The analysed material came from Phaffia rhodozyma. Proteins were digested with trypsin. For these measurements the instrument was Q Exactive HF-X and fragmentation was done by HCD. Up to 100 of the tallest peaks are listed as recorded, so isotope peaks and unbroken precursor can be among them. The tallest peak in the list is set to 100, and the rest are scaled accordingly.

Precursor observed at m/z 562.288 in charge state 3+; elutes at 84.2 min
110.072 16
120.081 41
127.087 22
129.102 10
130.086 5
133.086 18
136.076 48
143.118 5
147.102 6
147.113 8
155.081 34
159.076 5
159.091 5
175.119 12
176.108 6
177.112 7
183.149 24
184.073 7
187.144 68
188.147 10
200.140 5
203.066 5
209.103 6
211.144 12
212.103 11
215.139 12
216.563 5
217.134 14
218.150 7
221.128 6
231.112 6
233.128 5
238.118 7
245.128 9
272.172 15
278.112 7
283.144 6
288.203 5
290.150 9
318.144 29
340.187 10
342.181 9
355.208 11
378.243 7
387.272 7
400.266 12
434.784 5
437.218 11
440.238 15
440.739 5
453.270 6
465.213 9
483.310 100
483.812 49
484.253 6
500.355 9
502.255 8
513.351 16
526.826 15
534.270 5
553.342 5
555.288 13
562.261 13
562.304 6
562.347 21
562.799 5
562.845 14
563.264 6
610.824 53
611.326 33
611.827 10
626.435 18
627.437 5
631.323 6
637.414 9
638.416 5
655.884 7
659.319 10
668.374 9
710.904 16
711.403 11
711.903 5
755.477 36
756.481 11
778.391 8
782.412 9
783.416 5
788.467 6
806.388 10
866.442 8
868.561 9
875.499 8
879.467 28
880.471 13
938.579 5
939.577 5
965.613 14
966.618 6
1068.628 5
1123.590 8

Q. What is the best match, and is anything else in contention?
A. GPYFPPFPNLAEHAK
Reliability: 99%

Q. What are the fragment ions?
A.
* 610.824 = y11++
* 136.076 = Imm-Y
* 120.081 = Imm-F
* 155.081 = b2
* 611.326 = y11++ isotope
* 318.144 = b3
* 879.467 = y8
* 127.087 = a2
* 110.072 = Imm-H
* 440.238 = y8++
* 555.288 = y5
* 880.471 = y8 isotope
* 355.208 = y3
* 437.218 = a4
* 806.388 = b7
* 659.319 = b6
* 129.102 = y1-H2O
* 611.827 = y11++ 2nd isotope
* 342.181 = internal FPP
* 668.374 = y6
* 290.150 = a3
* 465.213 = b4
* 782.412 = y7
* 1123.590 = y10
* 147.113 = y1
* 778.391 = a7
* 218.150 = y2
* 484.253 = y4
* 631.323 = a6
* 440.739 = y8++ isotope
* 130.086 = y1-NH3
* 200.140 = y2-H2O
* 783.416 = y7 isotope

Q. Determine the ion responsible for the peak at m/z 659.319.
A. Peak at m/z 659.319, assigned b6: the first 6 residues (GPYFPP), charge 1+.

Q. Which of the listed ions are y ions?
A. y1, y2, y3, y4, y5, y6, y7, y8, y10 and y11.

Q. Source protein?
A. Small ribosomal subunit protein uS19m (A0A0F7SW23), residues 15 to 29.